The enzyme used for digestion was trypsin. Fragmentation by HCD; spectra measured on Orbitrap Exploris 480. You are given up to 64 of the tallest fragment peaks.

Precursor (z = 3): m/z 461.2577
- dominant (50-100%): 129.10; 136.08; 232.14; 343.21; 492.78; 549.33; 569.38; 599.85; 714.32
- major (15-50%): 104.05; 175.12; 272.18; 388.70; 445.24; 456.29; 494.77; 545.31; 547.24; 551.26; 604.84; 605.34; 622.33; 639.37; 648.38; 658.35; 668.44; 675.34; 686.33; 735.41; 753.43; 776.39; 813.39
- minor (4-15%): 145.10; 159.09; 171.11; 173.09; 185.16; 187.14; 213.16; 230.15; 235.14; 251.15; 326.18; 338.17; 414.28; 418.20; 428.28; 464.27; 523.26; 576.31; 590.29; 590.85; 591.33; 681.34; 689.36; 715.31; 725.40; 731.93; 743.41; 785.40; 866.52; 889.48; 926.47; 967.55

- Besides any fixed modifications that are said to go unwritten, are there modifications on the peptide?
  Nope.

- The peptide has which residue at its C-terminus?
  Arginine (R)

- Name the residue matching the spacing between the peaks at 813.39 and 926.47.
  The observed gap, 113.08, agrees with the residue mass of leucine or isoleucine (L/I), 113.08.

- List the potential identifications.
  HIGADGYVLLPAR (99%)

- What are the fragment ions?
  136.08,imm. Y
569.38,y5
343.21,y3
714.32,b7
456.29,y4
813.39,b8
551.26,b6
175.12,y1
668.44,y6
686.33,a7
523.26,a6
326.18,y3-NH3
926.47,b9
251.15,b2
785.40,a8
Likely interfering peptide: NFKAEVYVLTKEEGGR, charge 4, m/z 460.75; its peaks: y2 232.14, y4 418.20, y5 547.24, b5 590.29, y6 675.34, b6 689.36, y7 776.39, y8 889.48